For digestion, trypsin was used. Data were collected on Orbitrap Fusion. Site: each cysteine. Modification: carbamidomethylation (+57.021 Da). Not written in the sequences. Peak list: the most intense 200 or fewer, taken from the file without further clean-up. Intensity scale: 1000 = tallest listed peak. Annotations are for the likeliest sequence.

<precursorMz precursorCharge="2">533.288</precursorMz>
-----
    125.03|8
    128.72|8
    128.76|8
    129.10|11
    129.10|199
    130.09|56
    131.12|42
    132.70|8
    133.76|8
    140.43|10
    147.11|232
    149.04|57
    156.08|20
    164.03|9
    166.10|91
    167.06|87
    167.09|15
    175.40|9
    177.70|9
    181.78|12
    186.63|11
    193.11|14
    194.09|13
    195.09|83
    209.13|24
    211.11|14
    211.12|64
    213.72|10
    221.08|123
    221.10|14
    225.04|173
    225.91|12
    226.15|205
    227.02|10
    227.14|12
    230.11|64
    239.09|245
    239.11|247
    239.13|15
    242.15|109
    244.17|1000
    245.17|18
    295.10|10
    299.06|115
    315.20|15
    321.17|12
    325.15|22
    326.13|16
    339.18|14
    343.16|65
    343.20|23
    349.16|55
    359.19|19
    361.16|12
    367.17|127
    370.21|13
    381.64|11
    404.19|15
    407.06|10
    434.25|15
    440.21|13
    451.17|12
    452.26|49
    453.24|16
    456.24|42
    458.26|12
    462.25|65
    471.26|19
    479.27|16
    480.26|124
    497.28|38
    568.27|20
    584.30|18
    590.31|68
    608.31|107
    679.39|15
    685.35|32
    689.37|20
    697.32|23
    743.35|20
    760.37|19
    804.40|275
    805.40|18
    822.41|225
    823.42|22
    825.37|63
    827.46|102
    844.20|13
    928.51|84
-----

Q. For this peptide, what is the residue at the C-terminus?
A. Lysine, K.

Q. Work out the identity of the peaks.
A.
147.11,y1 +K
244.17,y2 +P
359.19,y3 +D
458.26,y4 +V
827.46,y8
928.51,y9 +T
239.11,b2 +HT
367.17,b4 +GA
480.26,b5 +L
608.31,b6 +Q
822.41,b8 +VD
129.10,y1-H2O
130.09,y1-NH3
226.15,y2-H2O
227.14,y2-NH3
456.24,y9-NH3²⁺
221.10,b2-H2O
349.16,b4-H2O
462.25,b5-H2O
590.31,b6-H2O
689.37,b7-H2O
804.40,b8-H2O
211.12,a2
339.18,a4
452.26,a5
230.11,int(TGA)
242.15,int(LQ)
343.16,int(QVD)
343.20,int(TGAL)
370.21,int(GALQ)
440.21,int(QVDP)
245.17,y2 13C
805.40,b8-H2O 13C
823.42,b8 13C

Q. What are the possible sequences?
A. {"HTGALQVDPK": "secure"}

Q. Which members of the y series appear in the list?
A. y1, y2, y3, y4, y8 and y9.

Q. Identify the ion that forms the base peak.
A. The ion y2 gives the peak at m/z 244.17; it corresponds to the last 2 residues (PK), charge 1+.

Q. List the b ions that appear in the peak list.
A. b2, b4, b5, b6 and b8.